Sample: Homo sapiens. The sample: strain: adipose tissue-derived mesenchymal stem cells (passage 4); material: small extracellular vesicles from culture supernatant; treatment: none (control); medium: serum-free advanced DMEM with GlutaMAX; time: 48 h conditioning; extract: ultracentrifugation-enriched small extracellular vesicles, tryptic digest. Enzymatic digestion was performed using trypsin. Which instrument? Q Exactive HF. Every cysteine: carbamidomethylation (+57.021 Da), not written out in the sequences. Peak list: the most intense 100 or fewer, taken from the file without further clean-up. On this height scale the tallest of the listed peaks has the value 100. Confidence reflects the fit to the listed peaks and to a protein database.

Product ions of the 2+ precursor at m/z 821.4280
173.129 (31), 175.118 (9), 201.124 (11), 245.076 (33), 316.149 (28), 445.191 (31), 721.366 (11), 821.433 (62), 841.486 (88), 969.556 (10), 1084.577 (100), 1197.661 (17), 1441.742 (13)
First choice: SLDEIS(+27.99)QPAQELKR
Conf.: 0.90
Chemical formula: C69H116N20O26
Mass error: +2.7 ppm
From protein: Collagen alpha-3(VI) chain (COL6A3, P12111)
Location: 561-574
Stretches of unproven order: S1-L2, P8-K13
What each peak is: 173.129 (a2) | 175.118 (y1) | 201.124 (b2) | 245.076 (int DE) | 316.149 (b3) | 445.191 (b4) | 721.366 (y12(2+)) | 841.486 (y7) | 969.556 (y8) | 1084.577 (y9) | 1197.661 (y10) | 1441.742 (y12)